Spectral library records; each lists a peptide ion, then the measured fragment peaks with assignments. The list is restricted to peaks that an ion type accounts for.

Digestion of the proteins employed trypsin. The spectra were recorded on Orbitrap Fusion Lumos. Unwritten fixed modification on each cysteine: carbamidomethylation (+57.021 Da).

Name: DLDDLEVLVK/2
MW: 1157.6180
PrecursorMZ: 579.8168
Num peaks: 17
129.103 4 y1-18
130.086 3 y1-17
147.112 10 y1
201.123 100 a2
229.117 17 b2
246.181 7 y2
344.143 5 b3
359.265 12 y3
457.230 4 internal-LDDL
458.331 6 y4
459.169 4 b4
554.243 4 b5-18
572.255 18 b5
587.371 4 y5
700.457 9 y6
815.488 12 y7
930.516 30 y8
Conf.: confident, 99%

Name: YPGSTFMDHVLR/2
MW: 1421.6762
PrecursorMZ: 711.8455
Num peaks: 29
110.071 5 immonium H
120.080 9 immonium F
136.075 36 immonium Y
155.081 13 internal-PG
175.119 17 y1
221.128 31 internal-TF-28
233.128 22 a2
242.114 9 internal-PGS
249.124 6 internal-TF
253.093 4 internal-DH
261.121 16 b2
288.203 9 y2
318.144 8 b3
343.161 5 internal-PGST
387.272 6 y3
488.218 6 b5-18
509.759 4 y8^2
524.329 64 y4
544.269 7 y9-18^2
581.787 9 y10^2
639.360 15 y5
702.833 6 p-18^2
770.400 37 y6
917.466 32 y7
1018.508 38 y8
1105.546 41 y9
1162.568 89 y10
1241.602 28 y11-18
1259.619 100 y11
Conf.: confident, 99%

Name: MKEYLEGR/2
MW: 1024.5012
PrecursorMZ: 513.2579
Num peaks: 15
102.055 1 immonium E
104.052 7 immonium M
175.118 6 y1
232.140 16 y2
260.141 10 b2
293.111 3 internal-EY
361.182 3 y3
371.174 3 b3-18
389.185 8 b3
439.222 3 y7-17^2
474.268 10 y4
637.330 45 y5
748.366 10 y6-18
766.371 100 y6
894.464 45 y7
Conf.: confident, 99%

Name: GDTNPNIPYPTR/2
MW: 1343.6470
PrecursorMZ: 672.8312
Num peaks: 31
145.061 1 a2
173.055 3 b2
175.119 4 y1
184.108 2 internal-NP-28
188.102 1 internal-TN-28
198.087 2 internal-TN-18
212.103 17 internal-NP
216.098 6 internal-TN
256.093 6 b3-18
274.103 4 b3
325.186 8 internal-PNI
356.192 6 y3-17
370.136 4 b4-18
371.123 1 b4-17
373.218 13 y3
388.146 2 b4
468.171 1 b5-17
479.263 3 y8^2
485.197 2 b5
536.283 5 y4
582.214 4 b6-17
616.310 3 y5-17
633.334 100 y5
695.305 3 b7-17
712.322 3 b7
746.419 14 y6
843.434 1 y7-17
860.464 9 y7
940.485 4 y8-17
957.513 74 y8
1071.556 5 y9
Conf.: confident, 99%

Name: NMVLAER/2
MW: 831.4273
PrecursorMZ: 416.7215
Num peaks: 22
102.054 2 immonium E
104.053 7 immonium M
158.091 4 y1-17
175.119 35 y1
185.128 3 internal-LA
185.164 5 internal-VL-28
201.088 4 internal-AE
213.159 2 internal-VL
218.095 41 a2
229.064 7 b2-17
246.091 18 b2
287.134 9 y2-17
304.161 5 y2
328.130 3 b3-17
345.158 9 b3
358.170 10 y3-17
375.197 32 y3
471.257 5 y4-17
488.281 99 y4
570.324 3 y5-17
587.350 100 y5
718.390 5 y6
Conf.: confident, 99%

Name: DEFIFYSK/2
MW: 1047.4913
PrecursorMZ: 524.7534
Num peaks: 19
102.055 10 immonium E
120.081 66 immonium F
129.102 12 y1-18
136.075 7 immonium Y
147.112 13 y1
216.133 6 y2-18
217.082 100 a2
233.164 29 internal-FI-28
234.144 51 y2
245.076 79 b2
261.159 29 internal-FI
283.144 10 internal-FY-28
311.138 9 internal-FY
392.145 13 b3
397.207 50 y3
408.229 14 internal-FIF
544.276 84 y4
657.360 46 y5
804.431 62 y6
Conf.: confident, 99%